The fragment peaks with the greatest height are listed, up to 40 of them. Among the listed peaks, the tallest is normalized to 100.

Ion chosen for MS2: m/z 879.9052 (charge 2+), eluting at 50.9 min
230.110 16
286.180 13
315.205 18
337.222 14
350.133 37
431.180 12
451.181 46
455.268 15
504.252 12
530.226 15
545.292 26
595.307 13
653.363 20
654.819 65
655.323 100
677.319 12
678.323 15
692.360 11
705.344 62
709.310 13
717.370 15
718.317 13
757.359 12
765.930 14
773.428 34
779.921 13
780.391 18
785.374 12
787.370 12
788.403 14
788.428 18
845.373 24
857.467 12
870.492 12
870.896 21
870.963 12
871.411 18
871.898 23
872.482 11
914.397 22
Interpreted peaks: y3 +APK = 315.205, y5 +TE = 545.292, y6 +F = 692.360, y11^2 = 654.819, y12^2 +T = 705.344, b3 +DAY = 350.133, b4 +T = 451.181, y7-H2O = 773.428, y9-H2O^2 = 504.252, b5-H2O = 530.226, precursor-H2O^2 = 870.896, y11^2 iso1 = 655.323
Ranking: {"DAYTPWM(+15.99)SVFTEAPK": "90%"}
PTMs: oxidation on M7 | Monoisotopic mass: 1757.7971 Da | Matched intensity: 52% | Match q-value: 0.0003 | Precursor neutral mass: 1757.796 Da

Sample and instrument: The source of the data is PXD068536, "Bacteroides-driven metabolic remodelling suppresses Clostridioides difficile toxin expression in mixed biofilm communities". Species sampled: Phocaeicola dorei CL02T00C15. The study asks how Bacteroides species change Clostridioides difficile toxin expression in mixed biofilms. Proteomics compares Phocaeicola (Bacteroides) dorei biofilms grown alone with biofilms co-cultured with C. difficile, three biological replicates each. Conditions of this sample: strain: CL02T00C15; medium: SAB+ broth. Enzymatic digestion was performed using trypsin. Tandem mass spectra were obtained on timsTOF Pro.